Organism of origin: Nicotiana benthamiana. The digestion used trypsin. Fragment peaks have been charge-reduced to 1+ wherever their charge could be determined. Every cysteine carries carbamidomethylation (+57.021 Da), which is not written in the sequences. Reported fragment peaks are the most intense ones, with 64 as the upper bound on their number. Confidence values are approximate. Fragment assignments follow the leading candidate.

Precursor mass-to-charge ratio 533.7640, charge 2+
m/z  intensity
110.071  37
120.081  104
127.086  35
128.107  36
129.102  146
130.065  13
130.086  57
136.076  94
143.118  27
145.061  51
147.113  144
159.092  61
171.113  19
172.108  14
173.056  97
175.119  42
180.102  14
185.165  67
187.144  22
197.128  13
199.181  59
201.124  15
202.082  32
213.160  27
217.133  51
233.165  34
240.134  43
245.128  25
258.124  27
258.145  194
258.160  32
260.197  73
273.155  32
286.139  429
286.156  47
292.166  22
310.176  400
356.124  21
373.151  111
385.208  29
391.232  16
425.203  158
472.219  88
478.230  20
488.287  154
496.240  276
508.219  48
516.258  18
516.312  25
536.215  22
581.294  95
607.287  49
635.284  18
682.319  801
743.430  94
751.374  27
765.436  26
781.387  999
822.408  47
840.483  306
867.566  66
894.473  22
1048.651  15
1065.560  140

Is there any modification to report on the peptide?
Nope.

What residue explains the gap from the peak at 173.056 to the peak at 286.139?
The gap comes to 113.083. The residue that fits is leucine or isoleucine (L/I), residue mass 113.084.

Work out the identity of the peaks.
{"129.102": "y_1-18", "130.086": "y_1-17", "136.076": "Imm-Y", "143.118": "GI-28 internal", "145.061": "a_2", "147.113": "y_1", "159.092": "Imm-W", "171.113": "GI internal", "173.056": "b_2", "185.165": "IV-28 internal", "213.160": "IV internal", "258.124": "WA internal", "258.145": "a_3", "258.160": "VW-28 internal", "286.139": "b_3", "286.156": "VW internal", "292.166": "y_2-18", "310.176": "y_2", "373.151": "WAD internal", "385.208": "b_4", "425.203": "y_3", "472.219": "VWAD internal", "478.230": "y_4-18", "496.240": "y_4", "536.215": "WADY internal", "682.319": "y_5", "781.387": "y_6", "894.473": "y_7"}

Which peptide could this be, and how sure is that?
DGIVWADYK (prob. 99%)

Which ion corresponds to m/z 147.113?
That's y_1 at m/z 147.113, in other words the last residue (K), charge 1+.

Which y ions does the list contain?
y1, y2, y3, y4, y5, y6 and y7.